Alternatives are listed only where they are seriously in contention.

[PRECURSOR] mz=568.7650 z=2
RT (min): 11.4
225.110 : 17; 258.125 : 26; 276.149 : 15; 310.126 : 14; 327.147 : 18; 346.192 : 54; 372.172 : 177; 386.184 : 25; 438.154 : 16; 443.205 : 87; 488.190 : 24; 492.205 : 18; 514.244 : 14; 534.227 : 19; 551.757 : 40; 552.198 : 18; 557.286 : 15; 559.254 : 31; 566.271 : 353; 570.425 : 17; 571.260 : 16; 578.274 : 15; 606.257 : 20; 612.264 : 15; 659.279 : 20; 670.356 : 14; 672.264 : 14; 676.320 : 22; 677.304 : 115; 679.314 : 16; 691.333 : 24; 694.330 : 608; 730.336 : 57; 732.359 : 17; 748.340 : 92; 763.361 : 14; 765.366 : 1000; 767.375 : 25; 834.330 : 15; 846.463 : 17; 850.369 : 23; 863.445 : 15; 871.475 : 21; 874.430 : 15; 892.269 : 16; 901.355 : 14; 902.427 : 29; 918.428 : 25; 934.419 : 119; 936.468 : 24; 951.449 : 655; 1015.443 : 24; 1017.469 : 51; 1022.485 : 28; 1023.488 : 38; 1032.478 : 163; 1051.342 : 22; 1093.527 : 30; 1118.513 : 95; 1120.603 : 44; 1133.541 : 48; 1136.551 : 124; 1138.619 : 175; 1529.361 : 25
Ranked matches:
#1 NAWAQGYGNR 0.99
Elemental formula: C49H69N17O15
Precursor mass error: -0.4 ppm
Backbone bonds with an ion: 5 of 9
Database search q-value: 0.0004
From protein: Uncharacterized protein (AM587_10014839, W2NY22)
Location: 56-65
Observed mass: 1135.515 Da
Order not fixed by the main ion series: G6-R10
Fragment assignments:
  765.366 y7
  951.449 y8
  694.330 y6
  566.271 y5
  372.172 b3
  934.419 y8-NH3
  677.304 y6-NH3
  748.340 y7-NH3
  443.205 b4
  1022.485 y9
  258.125 int. AW
  386.184 int. WAQ
  571.260 b5

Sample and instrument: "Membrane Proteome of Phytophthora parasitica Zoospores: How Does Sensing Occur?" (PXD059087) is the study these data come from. The origin of the sample is Phytophthora nicotianae. Experimental condition: material: zoospore flagella membrane fraction; time: zoospore stage; medium: V8 liquid medium, then 2% water agar for 7 days, zoospores released in water; extract: membrane-enriched (Mem-PER), SDS-PAGE gel band in-gel tryptic digest. The protein sample was treated with trypsin for digestion. MS used: timsTOF Pro.